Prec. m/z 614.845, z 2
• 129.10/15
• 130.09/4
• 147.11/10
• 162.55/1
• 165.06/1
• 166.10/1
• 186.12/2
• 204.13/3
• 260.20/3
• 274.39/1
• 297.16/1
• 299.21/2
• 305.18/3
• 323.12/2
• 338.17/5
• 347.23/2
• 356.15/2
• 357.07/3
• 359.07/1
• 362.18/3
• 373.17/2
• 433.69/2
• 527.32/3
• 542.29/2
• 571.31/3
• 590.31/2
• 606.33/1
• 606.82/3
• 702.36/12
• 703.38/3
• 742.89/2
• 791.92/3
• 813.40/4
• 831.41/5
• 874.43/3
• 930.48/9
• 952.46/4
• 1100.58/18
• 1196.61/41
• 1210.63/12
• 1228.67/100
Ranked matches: {"KGLVEPEESLK": "near certain, 99%"}
Modifications: none
Formula: C54H93N13O19
Share of listed intensity explained: 61%
Protein match: Uncharacterized protein (PF3D7_1323600, Q8IE81)
Protein's organism: Plasmodium falciparum
Order not fixed by the main ion series: P6-E8
Fragment matches: 147.11 [y1], 260.20 [y2], 347.23 [y3], 702.36 [y6], 831.41 [y7], 930.48 [y8], 1100.58 [y10], 186.12 [b2], 299.21 [b3], 527.32 [b5], 130.09 [y1-NH3], 813.40 [y7-H2O], 952.46 [b9-NH3], 606.33 [precursor-NH3²⁺], 1228.67 [precursor], 356.15 [int. EPE]

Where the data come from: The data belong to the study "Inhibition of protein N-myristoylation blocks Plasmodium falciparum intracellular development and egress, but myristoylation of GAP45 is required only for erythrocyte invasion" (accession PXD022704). Species of origin: Plasmodium falciparum 3D7. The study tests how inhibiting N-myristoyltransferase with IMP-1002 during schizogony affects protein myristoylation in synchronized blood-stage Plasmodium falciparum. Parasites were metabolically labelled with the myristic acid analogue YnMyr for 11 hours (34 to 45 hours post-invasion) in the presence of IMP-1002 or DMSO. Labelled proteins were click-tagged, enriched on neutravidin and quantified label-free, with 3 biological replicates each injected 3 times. The sample: strain: 3D7; material: schizont-stage parasites (saponin-lysed infected erythrocytes); treatment: vehicle (DMSO); time: 11 hours labelling, 34 to 45 hours post-invasion; medium: RPMI 1640 with Albumax II; extract: YnMyr-labelled proteins, neutravidin enriched. For digestion, trypsin was used. Spectra were acquired on Q Exactive.